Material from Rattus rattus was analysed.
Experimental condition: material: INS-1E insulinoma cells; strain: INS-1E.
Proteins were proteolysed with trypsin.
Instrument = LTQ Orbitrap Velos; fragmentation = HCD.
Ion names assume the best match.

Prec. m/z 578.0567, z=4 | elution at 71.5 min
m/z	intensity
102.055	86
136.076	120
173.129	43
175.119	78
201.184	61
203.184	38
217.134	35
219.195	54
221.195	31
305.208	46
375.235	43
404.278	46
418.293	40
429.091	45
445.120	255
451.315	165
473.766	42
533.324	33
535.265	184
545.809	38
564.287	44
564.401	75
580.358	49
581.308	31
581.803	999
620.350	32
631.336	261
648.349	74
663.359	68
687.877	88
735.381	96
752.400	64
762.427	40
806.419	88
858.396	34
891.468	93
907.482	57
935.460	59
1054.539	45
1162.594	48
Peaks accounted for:
  175.119 y1
  375.235 y3
  535.265 y4
  648.349 y5
  735.381 y6
  806.419 y7
  935.460 y8
  404.278 b1
  473.766 b5 2+
  1162.594 b7
  581.803 b7 2+
  631.336 b8 2+
  687.877 b9 2+
  752.400 b10 2+
  102.055 Imm-E
  305.208 whole tag
Best hit: [iTRAQ8plex]-VQREETDVLEASLC[Carbamidomethyl]SLR
P(correct): 0.99
Formula: C89[13C]7H165N28[15N]O34S | Calculated mass: 2308.2000 Da | Explained intensity: 60% | Backbone bonds with an ion: 11 of 16 | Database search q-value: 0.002 | Order not shown by the fragments: Q2-E5, T6-D7, S15-L16